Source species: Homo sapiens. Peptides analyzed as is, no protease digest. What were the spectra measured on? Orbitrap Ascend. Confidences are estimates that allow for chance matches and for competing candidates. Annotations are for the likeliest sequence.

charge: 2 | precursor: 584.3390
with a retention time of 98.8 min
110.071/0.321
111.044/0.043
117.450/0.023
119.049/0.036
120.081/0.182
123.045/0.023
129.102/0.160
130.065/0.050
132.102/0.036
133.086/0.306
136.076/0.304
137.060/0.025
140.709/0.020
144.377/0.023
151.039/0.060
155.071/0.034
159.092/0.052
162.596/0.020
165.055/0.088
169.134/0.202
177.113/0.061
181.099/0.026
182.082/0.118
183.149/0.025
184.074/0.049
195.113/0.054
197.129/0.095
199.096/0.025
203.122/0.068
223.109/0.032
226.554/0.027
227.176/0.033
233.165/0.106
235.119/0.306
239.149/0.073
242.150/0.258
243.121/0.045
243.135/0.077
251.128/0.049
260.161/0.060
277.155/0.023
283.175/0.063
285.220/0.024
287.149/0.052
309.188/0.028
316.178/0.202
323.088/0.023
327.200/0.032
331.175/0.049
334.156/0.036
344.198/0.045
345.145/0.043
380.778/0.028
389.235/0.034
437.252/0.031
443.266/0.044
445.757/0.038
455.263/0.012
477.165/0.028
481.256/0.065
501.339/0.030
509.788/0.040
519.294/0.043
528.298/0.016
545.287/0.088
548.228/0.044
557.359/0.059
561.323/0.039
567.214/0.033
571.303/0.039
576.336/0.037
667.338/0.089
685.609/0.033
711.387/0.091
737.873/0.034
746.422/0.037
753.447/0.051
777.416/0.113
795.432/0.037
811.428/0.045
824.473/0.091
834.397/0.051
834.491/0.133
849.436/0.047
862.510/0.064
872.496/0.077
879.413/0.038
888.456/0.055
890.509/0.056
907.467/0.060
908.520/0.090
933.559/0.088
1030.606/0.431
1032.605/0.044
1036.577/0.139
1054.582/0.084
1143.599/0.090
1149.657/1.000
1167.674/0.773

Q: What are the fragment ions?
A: y(1) +L 132.102; y(2) +Q 260.161; y(4) +KI 501.339; y(6) +FW 834.491; y(7) +V 933.559; y(8) +P 1030.606; b(2) +HP 235.119; b(4) +VF 481.256; b(5) +W 667.338; b(6) +K 795.432; b(7) +I 908.520; b(8) +Q 1036.577; y(2)-H2O 242.150; y(2)-NH3 243.135; b(3)-H2O 316.178; b(6)-H2O 777.416; b(7)-H2O 890.509; b(7)-H2O 2+ 445.757; b(8)-H2O 2+ 509.788; precursor 1167.674; internal PVF 344.198; internal VFWK 561.323; Imm-H 110.071; Imm-F 120.081; Imm-W 159.092

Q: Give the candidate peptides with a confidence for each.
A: HPVFWKIQL
Certainty: 0.99

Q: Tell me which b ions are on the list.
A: b2, b4, b5, b6, b7 and b8.

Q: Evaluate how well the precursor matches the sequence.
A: The mass error is +2.9 ppm, as the calculated m/z is 584.3373.

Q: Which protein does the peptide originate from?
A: Focadhesin (FOCAD, Q5VW36), residues 257 to 265.